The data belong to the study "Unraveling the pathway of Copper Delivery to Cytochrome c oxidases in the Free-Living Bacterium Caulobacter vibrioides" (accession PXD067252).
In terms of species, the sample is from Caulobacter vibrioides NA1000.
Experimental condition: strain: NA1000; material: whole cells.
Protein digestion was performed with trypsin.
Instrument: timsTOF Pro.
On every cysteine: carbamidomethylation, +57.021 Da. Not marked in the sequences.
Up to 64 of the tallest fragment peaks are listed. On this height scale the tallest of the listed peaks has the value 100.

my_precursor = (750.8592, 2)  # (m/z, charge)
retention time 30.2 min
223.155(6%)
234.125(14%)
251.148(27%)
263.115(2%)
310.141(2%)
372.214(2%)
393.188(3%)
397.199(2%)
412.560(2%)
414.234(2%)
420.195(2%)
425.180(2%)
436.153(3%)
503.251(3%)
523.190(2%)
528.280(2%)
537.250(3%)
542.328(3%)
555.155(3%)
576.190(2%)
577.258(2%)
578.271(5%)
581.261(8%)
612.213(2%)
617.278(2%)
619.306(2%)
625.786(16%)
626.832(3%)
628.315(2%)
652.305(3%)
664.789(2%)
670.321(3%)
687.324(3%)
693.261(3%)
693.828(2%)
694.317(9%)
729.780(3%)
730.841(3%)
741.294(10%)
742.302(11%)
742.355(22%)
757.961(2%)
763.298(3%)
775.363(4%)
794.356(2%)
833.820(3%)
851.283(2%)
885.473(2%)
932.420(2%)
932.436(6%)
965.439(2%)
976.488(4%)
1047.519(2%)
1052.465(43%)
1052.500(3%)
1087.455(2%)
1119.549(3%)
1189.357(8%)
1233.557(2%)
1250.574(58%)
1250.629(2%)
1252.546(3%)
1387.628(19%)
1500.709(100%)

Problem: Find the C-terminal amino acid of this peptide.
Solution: That is lysine (K).

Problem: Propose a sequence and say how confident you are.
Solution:
1) LHPTPTLCFDGDK 0.99

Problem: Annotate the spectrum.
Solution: 223.155 -> a(2); 251.148 -> b(2); 577.258 -> y(10)²⁺; 581.261 -> y(5); 617.278 -> y(11)-NH3²⁺; 625.786 -> y(11)²⁺; 670.321 -> internal PTPTLC; 694.317 -> y(12)²⁺; 741.294 -> y(6); 742.355 -> p-NH3²⁺; 1052.465 -> y(9); 1233.557 -> y(11)-NH3; 1250.574 -> y(11); 1387.628 -> y(12); 1500.709 -> p

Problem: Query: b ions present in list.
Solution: b2.